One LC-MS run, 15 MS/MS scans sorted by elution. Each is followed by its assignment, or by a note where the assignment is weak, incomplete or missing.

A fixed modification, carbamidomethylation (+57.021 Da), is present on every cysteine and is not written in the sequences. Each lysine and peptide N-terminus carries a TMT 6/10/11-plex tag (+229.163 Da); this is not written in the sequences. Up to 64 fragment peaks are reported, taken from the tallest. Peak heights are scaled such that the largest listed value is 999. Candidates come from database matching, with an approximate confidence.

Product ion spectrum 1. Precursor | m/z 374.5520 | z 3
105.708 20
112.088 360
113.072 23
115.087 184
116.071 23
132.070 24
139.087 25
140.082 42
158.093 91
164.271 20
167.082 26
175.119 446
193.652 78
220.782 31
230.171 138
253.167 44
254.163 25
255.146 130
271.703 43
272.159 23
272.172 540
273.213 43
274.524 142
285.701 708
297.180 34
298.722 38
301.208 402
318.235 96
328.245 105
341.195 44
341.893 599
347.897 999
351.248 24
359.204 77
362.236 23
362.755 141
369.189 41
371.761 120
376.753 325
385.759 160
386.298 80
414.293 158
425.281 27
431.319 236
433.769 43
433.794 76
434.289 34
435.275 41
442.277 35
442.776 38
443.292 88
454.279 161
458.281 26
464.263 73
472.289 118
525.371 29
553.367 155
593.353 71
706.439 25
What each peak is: 112.09 immonium R-NH3; 158.09 y1-NH3; 175.12 y1; 230.17 intact tag; 254.16 y2-H2O; 255.15 y2-NH3; 272.17 y2; 273.21 a1; 285.70 b3++; 301.21 b1; 341.20 y3-H3PO4; 341.89 precursor-H3PO4+++; 362.24 y6-H3PO4++; 376.75 b5-H3PO4++; 386.30 a2; 414.29 b2; 425.28 b6-H3PO4++; 454.28 y4-H3PO4; 553.37 b3-NH3
Candidate: AIRIS(ph)PR, probability 95%
Formula: C43[13C]4H86N14[15N]O14P | Calculated mass: 1120.6321 Da | Error: +1.9 ppm | Bond coverage: 5 of 6 | Observed mass: 1120.634 Da | Residues whose order the peaks leave open: I4-S5

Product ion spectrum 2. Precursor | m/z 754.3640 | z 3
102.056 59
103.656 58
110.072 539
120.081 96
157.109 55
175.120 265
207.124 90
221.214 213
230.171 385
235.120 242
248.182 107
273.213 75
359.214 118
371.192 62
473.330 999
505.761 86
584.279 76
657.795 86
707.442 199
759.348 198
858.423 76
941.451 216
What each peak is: 102.06 immonium E; 110.07 immonium H; 207.12 internal PH-CO; 230.17 intact tag; 235.12 internal PH; 473.33 y2; 707.44 y4; 759.35 b6; 858.42 b7; 941.45 b8-H3PO4
Candidate: QGDDGGVT(ph)PEM(ox)AAPHPK, probability 90%
Formula: C87[13C]8H152N23[15N]2O34PS | Calculated mass: 2260.0601 Da | Error: +4.5 ppm | Bond coverage: 4 of 16 | Observed mass: 2260.070 Da | Residues whose order the peaks leave open: Q1-G6, T8-A13, P14-H15, P16-K17

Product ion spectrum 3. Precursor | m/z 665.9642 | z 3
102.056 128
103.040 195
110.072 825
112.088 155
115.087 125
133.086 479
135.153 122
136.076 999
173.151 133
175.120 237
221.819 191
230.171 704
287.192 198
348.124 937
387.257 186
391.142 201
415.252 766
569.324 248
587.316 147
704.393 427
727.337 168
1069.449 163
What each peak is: 112.09 immonium R-NH3; 136.08 immonium Y; 175.12 y1; 230.17 intact tag; 287.19 b1; 387.26 a2; 415.25 b2; 569.32 b4; 727.34 y6; 1069.45 y10-H3PO4
Candidate: GQPGYPSS(ph)ADYSQSSR, probability 30%; GQPGYPS(ph)SADYSQSSR, probability 25%; GQPGY(ph)PSSADYSQSSR, probability 20%
Localization is not certain.
Observed mass: 1994.871 Da

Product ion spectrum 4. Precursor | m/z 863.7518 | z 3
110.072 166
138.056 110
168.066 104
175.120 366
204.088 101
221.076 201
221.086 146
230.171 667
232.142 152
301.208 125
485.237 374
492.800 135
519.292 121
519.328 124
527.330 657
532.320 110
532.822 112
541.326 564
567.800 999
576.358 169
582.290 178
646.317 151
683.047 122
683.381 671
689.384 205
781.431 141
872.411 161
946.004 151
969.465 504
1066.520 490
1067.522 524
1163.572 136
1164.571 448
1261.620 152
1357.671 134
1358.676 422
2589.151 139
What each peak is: 175.12 y1; 301.21 b1; 582.29 b9++; 1066.52 b8; 1067.52 b8 iso1; 1163.57 b9
Candidate: AGGGWART(ph)PGPYAGALREAVS(ph)R, probability 45%; AGGGWART(ph)PGPY(ph)AGALREAVSR, probability 15%
Localization is not certain.
Observed mass: 2588.234 Da

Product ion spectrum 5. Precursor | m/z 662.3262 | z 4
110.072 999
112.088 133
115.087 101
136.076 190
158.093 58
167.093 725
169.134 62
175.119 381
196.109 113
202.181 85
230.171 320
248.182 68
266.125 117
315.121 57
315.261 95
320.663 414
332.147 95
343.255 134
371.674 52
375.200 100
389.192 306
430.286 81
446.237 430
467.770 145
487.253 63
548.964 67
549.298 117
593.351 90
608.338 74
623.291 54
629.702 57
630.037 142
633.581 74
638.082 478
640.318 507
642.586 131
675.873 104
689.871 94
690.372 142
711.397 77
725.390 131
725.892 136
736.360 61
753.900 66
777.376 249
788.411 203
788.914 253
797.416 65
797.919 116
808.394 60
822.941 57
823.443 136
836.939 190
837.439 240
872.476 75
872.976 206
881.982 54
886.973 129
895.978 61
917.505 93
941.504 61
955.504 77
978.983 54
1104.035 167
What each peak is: nothing assigned
Candidate: no peptide assigned
Observed mass: 2645.276 Da

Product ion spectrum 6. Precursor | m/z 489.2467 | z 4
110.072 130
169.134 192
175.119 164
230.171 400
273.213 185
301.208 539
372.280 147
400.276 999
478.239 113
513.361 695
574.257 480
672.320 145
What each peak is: 110.07 immonium H; 175.12 y1; 230.17 intact tag; 273.21 a1; 301.21 b1; 372.28 a2; 400.28 b2; 478.24 y4-H3PO4; 513.36 b3; 574.26 y9-H3PO4++; 672.32 y11-H3PO4++
Candidate: AVLPVTCHRDSFS(ph)R, probability 45%; AVLPVTCHRDS(ph)FSR, probability 40%; AVLPVT(ph)CHRDSFSR, probability 5%
Localization is not certain.
Observed mass: 1952.958 Da

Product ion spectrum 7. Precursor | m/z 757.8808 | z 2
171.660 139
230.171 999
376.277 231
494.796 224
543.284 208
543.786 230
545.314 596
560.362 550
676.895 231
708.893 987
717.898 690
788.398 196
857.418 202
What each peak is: 230.17 intact tag; 376.28 y1; 545.31 b3; 560.36 y3; 708.89 precursor-H3PO4++; 788.40 b5; 857.42 b6-H3PO4
Candidate: SLDQDS(ph)PSK, probability 85%
Formula: C55[13C]8H106N13[15N]2O25P | Calculated mass: 1513.7431 Da | Error: +2.6 ppm | Bond coverage: 4 of 8 | Observed mass: 1513.747 Da | Residues whose order the peaks leave open: S1-D3, Q4-D5, P7-S8

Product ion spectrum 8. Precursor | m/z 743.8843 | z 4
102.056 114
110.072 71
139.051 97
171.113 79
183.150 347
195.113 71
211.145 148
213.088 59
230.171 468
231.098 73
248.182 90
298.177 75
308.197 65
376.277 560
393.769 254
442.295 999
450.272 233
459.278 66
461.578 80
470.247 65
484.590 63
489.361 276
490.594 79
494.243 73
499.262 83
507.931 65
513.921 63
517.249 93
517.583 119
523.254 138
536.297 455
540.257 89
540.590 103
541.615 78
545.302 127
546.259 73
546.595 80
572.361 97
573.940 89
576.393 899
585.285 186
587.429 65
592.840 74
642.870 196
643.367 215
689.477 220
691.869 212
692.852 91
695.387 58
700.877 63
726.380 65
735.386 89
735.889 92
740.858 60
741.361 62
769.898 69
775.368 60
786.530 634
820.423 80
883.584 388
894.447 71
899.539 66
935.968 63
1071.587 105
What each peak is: nothing assigned
Candidate: unidentified
Observed mass: 2971.508 Da

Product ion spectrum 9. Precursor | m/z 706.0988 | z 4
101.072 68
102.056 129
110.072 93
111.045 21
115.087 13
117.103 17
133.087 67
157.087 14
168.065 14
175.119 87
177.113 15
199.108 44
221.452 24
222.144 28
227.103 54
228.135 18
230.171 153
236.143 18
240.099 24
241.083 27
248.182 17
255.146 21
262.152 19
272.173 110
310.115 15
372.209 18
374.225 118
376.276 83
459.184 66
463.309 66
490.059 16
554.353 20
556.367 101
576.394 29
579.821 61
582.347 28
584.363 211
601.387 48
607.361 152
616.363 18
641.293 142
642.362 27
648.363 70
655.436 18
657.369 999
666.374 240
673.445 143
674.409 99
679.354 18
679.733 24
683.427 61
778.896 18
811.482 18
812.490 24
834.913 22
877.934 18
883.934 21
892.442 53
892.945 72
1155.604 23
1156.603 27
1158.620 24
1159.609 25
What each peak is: nothing assigned
Candidate: no peptide assigned
Observed mass: 2820.366 Da

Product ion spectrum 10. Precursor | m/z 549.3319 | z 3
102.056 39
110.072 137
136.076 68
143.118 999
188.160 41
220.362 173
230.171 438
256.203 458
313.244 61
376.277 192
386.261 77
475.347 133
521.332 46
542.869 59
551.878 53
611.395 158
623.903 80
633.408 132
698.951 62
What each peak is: nothing assigned
Candidate: unknown
Observed mass: 1644.974 Da

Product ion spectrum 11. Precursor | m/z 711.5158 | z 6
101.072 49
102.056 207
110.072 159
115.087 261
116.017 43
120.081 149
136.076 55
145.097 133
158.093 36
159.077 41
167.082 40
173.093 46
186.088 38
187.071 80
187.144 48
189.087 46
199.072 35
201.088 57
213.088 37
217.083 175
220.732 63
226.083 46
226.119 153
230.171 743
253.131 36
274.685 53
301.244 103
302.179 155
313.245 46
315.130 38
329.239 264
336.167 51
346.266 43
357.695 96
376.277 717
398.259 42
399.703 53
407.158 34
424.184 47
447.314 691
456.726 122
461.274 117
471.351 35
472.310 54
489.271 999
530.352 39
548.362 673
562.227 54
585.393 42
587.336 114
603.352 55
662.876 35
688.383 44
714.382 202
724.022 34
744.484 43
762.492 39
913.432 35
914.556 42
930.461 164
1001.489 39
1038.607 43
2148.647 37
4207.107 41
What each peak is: nothing assigned
Candidate: no confident match
Observed mass: 4263.051 Da

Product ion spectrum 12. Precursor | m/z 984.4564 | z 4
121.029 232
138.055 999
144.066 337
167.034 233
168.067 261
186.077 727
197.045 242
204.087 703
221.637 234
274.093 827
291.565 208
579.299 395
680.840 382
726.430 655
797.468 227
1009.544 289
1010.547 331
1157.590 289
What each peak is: nothing assigned
Candidate: unassigned
Observed mass: 3933.796 Da

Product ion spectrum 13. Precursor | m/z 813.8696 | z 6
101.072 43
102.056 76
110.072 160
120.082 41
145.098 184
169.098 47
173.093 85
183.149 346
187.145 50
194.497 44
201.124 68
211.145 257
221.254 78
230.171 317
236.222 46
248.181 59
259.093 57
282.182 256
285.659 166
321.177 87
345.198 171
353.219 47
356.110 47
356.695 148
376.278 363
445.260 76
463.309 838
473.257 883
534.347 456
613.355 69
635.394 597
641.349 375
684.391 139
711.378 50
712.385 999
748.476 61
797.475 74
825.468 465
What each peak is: nothing assigned
Candidate: no peptide assigned
Observed mass: 4877.174 Da

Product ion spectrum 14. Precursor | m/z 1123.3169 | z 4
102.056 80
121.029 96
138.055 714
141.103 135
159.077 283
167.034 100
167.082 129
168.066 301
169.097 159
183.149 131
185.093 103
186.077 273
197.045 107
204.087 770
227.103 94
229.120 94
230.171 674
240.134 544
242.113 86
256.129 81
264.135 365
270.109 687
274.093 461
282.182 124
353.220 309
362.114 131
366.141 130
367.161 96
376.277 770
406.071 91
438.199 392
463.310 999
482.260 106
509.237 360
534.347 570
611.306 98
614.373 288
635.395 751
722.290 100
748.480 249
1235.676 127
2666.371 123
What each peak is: nothing assigned
Candidate: no confident match
Observed mass: 4489.238 Da

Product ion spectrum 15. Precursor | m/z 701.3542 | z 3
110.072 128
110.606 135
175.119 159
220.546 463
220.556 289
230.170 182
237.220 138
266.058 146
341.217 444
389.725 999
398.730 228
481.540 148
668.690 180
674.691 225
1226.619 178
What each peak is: nothing assigned
Candidate: no confident match
Observed mass: 2101.041 Da

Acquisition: Taxonomy: Mus musculus. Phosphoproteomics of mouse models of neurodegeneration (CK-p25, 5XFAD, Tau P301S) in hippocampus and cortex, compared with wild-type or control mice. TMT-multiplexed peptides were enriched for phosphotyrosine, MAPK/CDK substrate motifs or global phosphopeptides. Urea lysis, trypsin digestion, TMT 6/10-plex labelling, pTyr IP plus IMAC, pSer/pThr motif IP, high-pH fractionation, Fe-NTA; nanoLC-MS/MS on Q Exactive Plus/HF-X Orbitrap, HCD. Experimental condition: method: TMT labelled, phosphopeptide enrichment, LC-MS/MS. Digestion enzyme: trypsin. Fragmentation type: HCD.